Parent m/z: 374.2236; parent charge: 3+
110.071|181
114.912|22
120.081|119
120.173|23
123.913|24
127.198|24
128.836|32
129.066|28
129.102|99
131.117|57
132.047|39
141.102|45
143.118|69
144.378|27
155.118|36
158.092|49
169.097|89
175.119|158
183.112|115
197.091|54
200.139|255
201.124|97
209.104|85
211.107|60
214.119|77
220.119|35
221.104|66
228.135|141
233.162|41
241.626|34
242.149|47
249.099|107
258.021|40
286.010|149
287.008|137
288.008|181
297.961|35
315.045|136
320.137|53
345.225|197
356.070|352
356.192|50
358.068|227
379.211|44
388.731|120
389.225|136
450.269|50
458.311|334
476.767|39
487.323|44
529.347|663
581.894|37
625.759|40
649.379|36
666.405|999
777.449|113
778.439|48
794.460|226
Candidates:
1) VNLQHALGLR (0.99)
Theoretical neutral mass: 1119.6513 Da
Matched intensity: 55%
Backbone bonds with an ion: 7 of 9
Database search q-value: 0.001
Precursor neutral mass: 1119.649 Da
Matched peaks: 175.119 [y_1], 345.225 [y_3], 458.311 [y_4], 529.347 [y_5], 666.405 [y_6], 794.460 [y_7], 214.119 [b_2], 158.092 [y_1-NH3], 649.379 [y_6-NH3], 389.225 [y_7-NH3++], 197.091 [b_2-NH3], 200.139 [NL-CO internal], 209.104 [HA internal], 228.135 [NL internal], 242.149 [LQ internal], 356.192 [NLQ internal], 379.211 [LQH internal], 110.071 [immonium H]

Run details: The material is from Drosophila melanogaster. Experimental condition: strain: S2 cell line; material: cells; extract: anti-HA immunoprecipitate, in-gel digest. Proteolysis: trypsin. Acquisition instrument: Orbitrap Fusion Lumos. Fragment m/z values are singly charged equivalents where a charge could be assigned, and as recorded otherwise.